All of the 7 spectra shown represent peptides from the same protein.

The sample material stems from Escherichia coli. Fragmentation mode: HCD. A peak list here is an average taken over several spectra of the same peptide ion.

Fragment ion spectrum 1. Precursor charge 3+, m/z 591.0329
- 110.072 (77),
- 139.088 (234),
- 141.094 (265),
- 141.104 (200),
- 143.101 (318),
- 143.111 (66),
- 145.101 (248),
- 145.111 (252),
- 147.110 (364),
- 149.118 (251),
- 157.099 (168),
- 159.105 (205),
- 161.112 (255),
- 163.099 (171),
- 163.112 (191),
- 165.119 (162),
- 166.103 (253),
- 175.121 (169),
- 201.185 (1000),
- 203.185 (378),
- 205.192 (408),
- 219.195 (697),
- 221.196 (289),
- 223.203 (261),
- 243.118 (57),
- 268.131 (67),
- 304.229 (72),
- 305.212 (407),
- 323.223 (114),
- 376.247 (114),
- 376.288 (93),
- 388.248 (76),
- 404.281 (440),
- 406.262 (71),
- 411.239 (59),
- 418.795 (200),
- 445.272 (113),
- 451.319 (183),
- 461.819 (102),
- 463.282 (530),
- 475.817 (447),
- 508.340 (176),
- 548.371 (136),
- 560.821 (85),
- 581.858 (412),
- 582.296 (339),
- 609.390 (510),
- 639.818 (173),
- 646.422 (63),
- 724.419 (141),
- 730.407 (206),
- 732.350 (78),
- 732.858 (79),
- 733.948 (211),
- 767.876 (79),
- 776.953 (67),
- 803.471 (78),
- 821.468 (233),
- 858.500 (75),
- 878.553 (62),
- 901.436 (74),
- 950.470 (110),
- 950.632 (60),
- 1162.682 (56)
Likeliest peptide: (+304.21)-VK(+304.21)NPN(+0.98)TGK(+304.21) (0.99)
Fragment assignments:
451.319	y1
508.340	y2
609.390	y3
724.419	y4
821.468	y5
411.239	y5²⁺
404.281	b1
418.795	b2²⁺
950.632	b3
475.817	b3²⁺
581.858	b5²⁺
376.288	a1
305.212	whole tag

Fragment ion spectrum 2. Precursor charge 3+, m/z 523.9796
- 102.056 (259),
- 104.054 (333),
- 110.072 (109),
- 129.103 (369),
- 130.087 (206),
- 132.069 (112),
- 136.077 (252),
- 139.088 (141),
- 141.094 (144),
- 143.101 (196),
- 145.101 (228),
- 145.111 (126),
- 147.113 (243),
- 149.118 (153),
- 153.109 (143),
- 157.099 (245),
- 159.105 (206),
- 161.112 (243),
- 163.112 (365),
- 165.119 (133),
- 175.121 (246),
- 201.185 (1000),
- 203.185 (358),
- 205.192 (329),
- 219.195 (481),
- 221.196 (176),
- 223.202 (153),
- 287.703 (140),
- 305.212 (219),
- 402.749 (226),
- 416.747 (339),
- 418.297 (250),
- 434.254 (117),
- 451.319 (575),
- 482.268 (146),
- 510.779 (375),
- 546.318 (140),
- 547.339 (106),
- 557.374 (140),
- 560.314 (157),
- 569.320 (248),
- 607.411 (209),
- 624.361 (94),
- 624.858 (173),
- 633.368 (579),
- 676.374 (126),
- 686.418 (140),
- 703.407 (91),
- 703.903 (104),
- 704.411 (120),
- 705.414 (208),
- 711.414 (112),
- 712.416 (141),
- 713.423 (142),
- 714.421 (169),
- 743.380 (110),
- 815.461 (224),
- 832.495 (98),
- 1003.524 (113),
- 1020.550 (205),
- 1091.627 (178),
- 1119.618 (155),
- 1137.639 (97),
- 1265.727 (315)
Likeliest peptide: (+304.21)-LREEMGVK(+304.21) (0.99)
Fragment assignments:
451.319	y1
607.411	y3
434.254	y5²⁺
418.297	b1
287.703	b2²⁺
832.495	b4
416.747	b4²⁺
482.268	b5²⁺
1020.550	b6
510.779	b6²⁺
1119.618	b7
560.314	b7²⁺
557.374	b2-NH3
686.418	b3-NH3
815.461	b4-NH3
1003.524	b6-NH3
1091.627	a7
102.056	imm(E)
104.054	imm(M)
305.212	whole tag

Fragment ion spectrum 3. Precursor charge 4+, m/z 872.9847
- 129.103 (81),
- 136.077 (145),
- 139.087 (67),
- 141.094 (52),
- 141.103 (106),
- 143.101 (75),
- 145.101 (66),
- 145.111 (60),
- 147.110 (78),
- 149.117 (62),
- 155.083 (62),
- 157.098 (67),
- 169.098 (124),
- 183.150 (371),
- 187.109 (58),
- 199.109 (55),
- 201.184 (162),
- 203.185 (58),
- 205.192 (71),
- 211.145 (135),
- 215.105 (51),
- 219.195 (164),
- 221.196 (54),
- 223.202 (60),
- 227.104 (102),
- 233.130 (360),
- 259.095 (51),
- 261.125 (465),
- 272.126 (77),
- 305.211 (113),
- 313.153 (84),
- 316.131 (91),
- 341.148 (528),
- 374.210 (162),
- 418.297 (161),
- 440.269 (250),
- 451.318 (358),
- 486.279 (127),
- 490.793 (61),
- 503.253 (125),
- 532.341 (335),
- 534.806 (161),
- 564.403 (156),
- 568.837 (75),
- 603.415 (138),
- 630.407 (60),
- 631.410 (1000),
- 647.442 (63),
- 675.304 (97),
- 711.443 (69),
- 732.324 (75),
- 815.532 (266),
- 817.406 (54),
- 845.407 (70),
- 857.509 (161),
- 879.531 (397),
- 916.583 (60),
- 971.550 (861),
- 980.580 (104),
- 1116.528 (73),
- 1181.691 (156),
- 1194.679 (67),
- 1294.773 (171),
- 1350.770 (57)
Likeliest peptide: (+304.21)-LNVPENPIIPYIEGDGIGVDVTPAM(+15.99)LK(+304.21) (0.99)
Fragment assignments:
451.318	y1
564.403	y2
711.443	y3
879.531	y5
440.269	y5²⁺
980.580	y6
490.793	y6²⁺
1194.679	y8
1350.770	y10
418.297	b1
532.341	b2
631.410	b3
857.509	b5
971.550	b6
1181.691	b8
1294.773	b9
647.442	y3-CH4SO
815.532	y5-CH4SO
916.583	y6-CH4SO
603.415	a3
129.103	internal GV-CO
141.103	internal PA-CO
157.098	internal GV
169.098	internal PA
183.150	internal PI-CO
187.109	internal VD-CO
199.109	internal TP
211.145	internal PI
215.105	internal VD
227.104	internal PE
233.130	internal PY-CO
261.125	internal PY
272.126	internal GVD
316.131	internal PAM(+15.99)
341.148	internal PEN
374.210	internal IPY
503.253	internal PYIE
675.304	internal PYIEGD
136.077	imm(Y)
305.211	whole tag

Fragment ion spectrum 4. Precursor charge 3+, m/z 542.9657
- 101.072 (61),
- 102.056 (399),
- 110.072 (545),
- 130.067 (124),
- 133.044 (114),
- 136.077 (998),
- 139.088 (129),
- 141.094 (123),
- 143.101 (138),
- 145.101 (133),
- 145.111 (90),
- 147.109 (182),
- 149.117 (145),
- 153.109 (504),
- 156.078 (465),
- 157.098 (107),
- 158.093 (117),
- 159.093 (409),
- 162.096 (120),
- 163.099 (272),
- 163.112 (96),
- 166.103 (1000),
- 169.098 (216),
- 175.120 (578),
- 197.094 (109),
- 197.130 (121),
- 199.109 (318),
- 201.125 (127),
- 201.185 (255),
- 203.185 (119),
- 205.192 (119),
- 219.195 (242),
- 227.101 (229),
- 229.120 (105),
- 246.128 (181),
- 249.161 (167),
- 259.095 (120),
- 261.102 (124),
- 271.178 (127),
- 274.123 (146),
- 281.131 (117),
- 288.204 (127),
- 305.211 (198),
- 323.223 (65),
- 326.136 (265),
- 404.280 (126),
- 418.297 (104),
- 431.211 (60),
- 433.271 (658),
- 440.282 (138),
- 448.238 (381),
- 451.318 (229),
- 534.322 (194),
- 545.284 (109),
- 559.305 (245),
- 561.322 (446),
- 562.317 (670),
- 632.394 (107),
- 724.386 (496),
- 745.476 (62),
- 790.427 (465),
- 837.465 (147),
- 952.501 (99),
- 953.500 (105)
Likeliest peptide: (+304.21)-QELDLYIC(+57.02)LR (0.99)
Fragment assignments:
175.120	y1
288.204	y2
448.238	y3
561.322	y4
724.386	y5
837.465	y6
952.501	y7
433.271	b1
562.317	b2
790.427	b4
158.093	y1-NH3
271.178	y2-NH3
431.211	y3-NH3
545.284	b2-NH3
534.322	a2
101.072	imm(Q)
102.056	imm(E)
133.044	imm(C(cam))
136.077	imm(Y)
305.211	whole tag
953.500	y7 13C

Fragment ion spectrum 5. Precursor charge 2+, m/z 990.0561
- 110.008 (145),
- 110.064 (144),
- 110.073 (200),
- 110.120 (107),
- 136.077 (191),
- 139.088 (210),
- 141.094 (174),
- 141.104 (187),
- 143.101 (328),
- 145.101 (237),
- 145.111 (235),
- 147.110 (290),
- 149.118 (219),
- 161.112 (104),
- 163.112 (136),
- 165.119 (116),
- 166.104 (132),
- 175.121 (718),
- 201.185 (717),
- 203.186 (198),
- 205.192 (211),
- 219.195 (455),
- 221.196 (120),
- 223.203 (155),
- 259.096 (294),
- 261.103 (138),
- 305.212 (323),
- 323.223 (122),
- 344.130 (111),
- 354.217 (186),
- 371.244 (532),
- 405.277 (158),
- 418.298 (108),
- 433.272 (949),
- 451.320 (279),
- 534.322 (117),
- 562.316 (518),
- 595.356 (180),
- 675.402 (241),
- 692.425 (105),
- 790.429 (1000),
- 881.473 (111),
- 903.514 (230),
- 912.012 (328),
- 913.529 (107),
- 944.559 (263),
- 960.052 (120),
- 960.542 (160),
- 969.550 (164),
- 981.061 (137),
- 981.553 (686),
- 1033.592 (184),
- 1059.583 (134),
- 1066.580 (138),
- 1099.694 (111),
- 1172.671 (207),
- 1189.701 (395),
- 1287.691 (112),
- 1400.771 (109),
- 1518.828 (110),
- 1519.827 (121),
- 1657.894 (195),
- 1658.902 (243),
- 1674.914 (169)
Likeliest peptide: (+304.21)-QELDLYIC(+57.02)LRPVR (0.99)
Fragment assignments:
175.121	y1
371.244	y3
913.529	y7
1189.701	y9
595.356	y9²⁺
433.272	b1
562.316	b2
675.402	b3
790.429	b4
903.514	b5
1066.580	b6
354.217	y3-NH3
1059.583	y8-NH3
1172.671	y9-NH3
1287.691	y10-NH3
1400.771	y11-NH3
405.277	a1
534.322	a2
981.061	precursor-H2O²⁺
981.553	precursor-NH3²⁺
136.077	imm(Y)
305.212	whole tag

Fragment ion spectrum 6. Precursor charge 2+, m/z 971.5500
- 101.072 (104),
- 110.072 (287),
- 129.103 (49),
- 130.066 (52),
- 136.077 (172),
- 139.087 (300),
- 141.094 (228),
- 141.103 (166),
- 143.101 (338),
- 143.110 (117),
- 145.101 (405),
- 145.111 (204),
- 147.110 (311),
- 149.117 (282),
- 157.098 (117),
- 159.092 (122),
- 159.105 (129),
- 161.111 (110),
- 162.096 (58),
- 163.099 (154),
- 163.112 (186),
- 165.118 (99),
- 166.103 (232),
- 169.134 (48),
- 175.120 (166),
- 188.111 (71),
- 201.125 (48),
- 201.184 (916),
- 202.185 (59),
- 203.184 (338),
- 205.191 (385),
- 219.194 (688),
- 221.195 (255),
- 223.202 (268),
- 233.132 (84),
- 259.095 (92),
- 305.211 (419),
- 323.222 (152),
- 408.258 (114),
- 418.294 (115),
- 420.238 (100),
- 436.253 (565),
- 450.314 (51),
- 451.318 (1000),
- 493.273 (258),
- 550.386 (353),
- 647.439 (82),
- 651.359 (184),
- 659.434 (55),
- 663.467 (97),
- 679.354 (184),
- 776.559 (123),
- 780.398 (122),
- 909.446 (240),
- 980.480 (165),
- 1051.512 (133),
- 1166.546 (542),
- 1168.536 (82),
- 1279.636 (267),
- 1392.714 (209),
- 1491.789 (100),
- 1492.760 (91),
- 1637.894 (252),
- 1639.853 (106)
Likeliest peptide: (+304.21)-MGWTEAADLIVK(+304.21) (0.99)
Fragment assignments:
451.318	y1
550.386	y2
663.467	y3
776.559	y4
436.253	b1
493.273	b2
679.354	b3
780.398	b4
909.446	b5
980.480	b6
1051.512	b7
1166.546	b8
1279.636	b9
1392.714	b10
1491.789	b11
408.258	a1
651.359	a3
159.092	imm(W)
305.211	whole tag

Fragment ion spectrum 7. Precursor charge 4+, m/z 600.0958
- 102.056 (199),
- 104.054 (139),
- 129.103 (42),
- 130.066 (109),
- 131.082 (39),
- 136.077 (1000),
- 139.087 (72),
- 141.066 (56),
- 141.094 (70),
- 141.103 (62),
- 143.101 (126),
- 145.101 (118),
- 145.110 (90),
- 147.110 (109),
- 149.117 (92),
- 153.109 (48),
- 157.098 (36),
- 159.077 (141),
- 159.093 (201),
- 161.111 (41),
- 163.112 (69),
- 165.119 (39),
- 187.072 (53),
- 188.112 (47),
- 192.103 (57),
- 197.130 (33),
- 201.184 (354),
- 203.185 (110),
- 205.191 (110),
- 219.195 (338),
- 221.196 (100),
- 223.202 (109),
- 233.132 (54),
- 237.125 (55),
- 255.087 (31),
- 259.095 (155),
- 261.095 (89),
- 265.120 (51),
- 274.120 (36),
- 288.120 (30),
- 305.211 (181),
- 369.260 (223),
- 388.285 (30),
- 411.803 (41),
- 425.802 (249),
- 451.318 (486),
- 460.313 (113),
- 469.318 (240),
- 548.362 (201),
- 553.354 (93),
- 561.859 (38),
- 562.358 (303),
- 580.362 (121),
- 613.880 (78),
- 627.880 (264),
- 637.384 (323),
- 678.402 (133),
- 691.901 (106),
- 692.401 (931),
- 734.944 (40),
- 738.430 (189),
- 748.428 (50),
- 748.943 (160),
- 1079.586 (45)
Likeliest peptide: (+304.21)-K(+304.21)ISWMEIYTGEK(+304.21) (0.99)
Fragment assignments:
451.318	y1
580.362	y2
637.384	y3
738.430	y4
369.260	b1²⁺
425.802	b2²⁺
469.318	b3²⁺
562.358	b4²⁺
627.880	b5²⁺
692.401	b6²⁺
748.943	b7²⁺
460.313	b3-H2O²⁺
553.354	b4-H2O²⁺
131.082	internal TG-CO
141.066	internal TG-H2O
159.077	internal TG
187.072	internal GE
237.125	internal YT-CO
261.095	internal ME
265.120	internal YT
274.120	internal SW
288.120	internal TGE
102.056	imm(E)
104.054	imm(M)
136.077	imm(Y)
159.093	imm(W)
305.211	whole tag

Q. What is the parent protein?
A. Isocitrate dehydrogenase [NADP] (icd, P08200).

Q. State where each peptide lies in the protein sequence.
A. LNVPENPIIPYIEGDGIGVDVTPAMLK (21-47), KISWMEIYTGEK (62-73), QELDLYICLR (120-129), QELDLYICLRPVR (120-132), LREEMGVK (179-186), VKNPNTGK (266-273), MGWTEAADLIVK (367-378).

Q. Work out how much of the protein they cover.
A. 80 of 416 residues, which is 19%.